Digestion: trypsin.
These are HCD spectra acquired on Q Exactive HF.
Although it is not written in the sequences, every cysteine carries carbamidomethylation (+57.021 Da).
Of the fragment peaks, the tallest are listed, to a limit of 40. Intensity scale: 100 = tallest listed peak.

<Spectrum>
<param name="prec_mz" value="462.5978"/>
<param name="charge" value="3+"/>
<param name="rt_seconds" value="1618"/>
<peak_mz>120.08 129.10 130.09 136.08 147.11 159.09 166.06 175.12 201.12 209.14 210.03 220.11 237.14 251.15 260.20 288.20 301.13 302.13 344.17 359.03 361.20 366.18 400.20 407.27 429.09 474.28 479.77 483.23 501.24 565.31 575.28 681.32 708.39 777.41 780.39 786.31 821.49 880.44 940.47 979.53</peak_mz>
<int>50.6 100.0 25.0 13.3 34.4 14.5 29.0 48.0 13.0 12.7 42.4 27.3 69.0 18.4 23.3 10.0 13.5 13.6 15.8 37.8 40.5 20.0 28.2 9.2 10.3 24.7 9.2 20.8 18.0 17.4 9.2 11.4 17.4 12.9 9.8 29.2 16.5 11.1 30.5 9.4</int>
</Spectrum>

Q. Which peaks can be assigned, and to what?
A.
147.11  y1 +K
260.20  y2 +L
407.27  y3 +F
708.39  y6 +SDV
821.49  y7 +L
479.77  y8²⁺ +H
565.31  b5
880.44  b8 +LSD
979.53  b9 +V
129.10  y1-H2O
130.09  y1-NH3
302.13  int. SDV
366.18  int. DLH
120.08  immonium F

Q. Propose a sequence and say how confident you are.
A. AKDLHLSDVFLK
Confidence: firm, 99%
Other contenders: none

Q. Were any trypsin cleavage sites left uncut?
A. 1 missed, following K2.